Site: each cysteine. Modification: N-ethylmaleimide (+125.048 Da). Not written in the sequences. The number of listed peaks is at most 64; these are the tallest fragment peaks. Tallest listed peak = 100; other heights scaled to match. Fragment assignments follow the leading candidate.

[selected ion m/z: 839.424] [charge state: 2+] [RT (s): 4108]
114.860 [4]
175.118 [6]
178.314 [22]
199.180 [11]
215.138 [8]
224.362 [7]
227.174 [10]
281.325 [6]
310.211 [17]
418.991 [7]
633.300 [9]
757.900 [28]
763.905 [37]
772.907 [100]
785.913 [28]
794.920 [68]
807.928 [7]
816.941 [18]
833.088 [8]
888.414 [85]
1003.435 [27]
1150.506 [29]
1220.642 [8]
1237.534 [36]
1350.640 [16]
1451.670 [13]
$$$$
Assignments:
ion	m/z
y9	888.414
y12	1237.534
y11	1150.506
y10	1003.435
b3-H2O	310.211
y14	1451.670
a2	199.180
b2	227.174
y6	633.300
int(LT)	215.138
y1	175.118
Interpretation: ILTLSFDPSASNAGER
Conf.: confident
Mods: none
Formula: C72H116N20O26
Intensity explained: 41%
Backbone bonds with an ion: 7 of 15
Protein: Lactonase, 7-bladed beta-propeller-domain containing protein (FGENESH: predicted gene_5.336, A0A0K3CEF4)

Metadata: The study's record names Yarrowia lipolytica and Rhodotorula toruloides. Recorded for this sample: strain: IFO0880; material: cells; method: label-free data-dependent acquisition, Orbitrap Fusion Lumos. Proteins were proteolysed with trypsin. Precursors were fragmented using HCD.